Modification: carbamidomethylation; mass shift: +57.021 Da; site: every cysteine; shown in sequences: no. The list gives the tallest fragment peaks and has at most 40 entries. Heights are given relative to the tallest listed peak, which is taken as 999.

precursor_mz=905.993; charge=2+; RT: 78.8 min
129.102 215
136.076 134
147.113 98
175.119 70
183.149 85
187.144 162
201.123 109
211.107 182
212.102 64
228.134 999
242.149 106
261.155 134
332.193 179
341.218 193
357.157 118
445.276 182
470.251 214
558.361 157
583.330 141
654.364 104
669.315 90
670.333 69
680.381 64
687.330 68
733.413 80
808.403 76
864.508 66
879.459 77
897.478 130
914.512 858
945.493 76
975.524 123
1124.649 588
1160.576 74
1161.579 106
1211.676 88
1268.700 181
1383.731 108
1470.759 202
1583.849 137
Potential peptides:
  VQLSDGSPIPCVLLANK, confident, 99%
Modified residues: only the fixed ones; Molecular formula: C79H135N21O25S; Calculated mass: 1809.9659 Da; Matched intensity: 78%; Order taken from the database: V1-Q2, P8-I9, P10-V12
Fragment ions:
m/z 129.102: y1-H2O
m/z 147.113: y1
m/z 201.123: internal LS
m/z 211.107: b2-NH3
m/z 228.134: b2
m/z 242.149: internal QL
m/z 261.155: y2
m/z 332.193: y3
m/z 341.218: b3
m/z 357.157: internal PCV
m/z 445.276: y4
m/z 558.361: y5
m/z 583.330: internal PCVLL
m/z 654.364: internal PCVLLA
m/z 669.315: b7-H2O
m/z 680.381: internal PIPCVL
m/z 687.330: b7
m/z 879.459: b9-H2O
m/z 914.512: y8
m/z 1124.649: y10
m/z 1211.676: y11
m/z 1268.700: y12
m/z 1383.731: y13
m/z 1470.759: y14
m/z 1583.849: y15

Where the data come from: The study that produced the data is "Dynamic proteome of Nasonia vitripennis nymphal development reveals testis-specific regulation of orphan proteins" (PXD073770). The sample originates from Nasonia vitripennis. Proteomic profiling of heads, legs and testes of Nasonia vitripennis males across four successive pupal stages (white, red-eyed white, bicolor, black nymph), with a focus on testis differentiation. Each tissue and stage was sampled as three independent pools of 64 wasps. The enzyme used for digestion was trypsin. Data were collected on Q Exactive HF.